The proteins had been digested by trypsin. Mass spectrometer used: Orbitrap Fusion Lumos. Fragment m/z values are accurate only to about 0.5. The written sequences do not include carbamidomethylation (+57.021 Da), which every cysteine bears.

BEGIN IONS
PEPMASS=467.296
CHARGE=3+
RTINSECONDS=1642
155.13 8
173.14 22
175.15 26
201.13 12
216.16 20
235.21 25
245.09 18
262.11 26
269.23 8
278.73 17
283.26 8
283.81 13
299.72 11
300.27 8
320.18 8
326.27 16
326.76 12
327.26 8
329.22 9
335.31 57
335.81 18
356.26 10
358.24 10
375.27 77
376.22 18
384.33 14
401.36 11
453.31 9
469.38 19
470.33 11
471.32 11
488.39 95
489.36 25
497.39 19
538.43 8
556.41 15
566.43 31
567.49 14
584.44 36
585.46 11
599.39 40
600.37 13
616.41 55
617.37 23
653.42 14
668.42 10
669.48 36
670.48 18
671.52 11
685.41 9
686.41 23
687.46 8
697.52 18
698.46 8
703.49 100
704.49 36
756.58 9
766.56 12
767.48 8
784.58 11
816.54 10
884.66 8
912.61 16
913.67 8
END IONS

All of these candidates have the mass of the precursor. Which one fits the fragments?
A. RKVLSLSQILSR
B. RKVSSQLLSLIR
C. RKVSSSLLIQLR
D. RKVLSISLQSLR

A fits best. Match counts for b and y ions: 14 for A, 11 for B, 4 for C and 11 for D.

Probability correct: 0.99
What each peak is: 175.15 y1; 262.11 y2; 356.26 a3; 358.24 y3-NH3; 375.27 y3; 376.22 y3 isotope; 384.33 b3; 469.38 a4; 471.32 y4-NH3; 488.39 y4; 489.36 y4 isotope; 497.39 b4; 556.41 a5; 566.43 b5-H2O; 567.49 b5-H2O isotope; 584.44 b5; 585.46 b5 isotope; 599.39 y5-NH3; 600.37 y5-NH3 isotope; 616.41 y5; 617.37 y5 isotope; 697.52 b6; 698.46 b6 isotope; 703.49 y6; 704.49 y6 isotope; 766.56 b7-H2O; 784.58 b7; 816.54 y7; 884.66 a8; 912.61 b8; 913.67 b8 isotope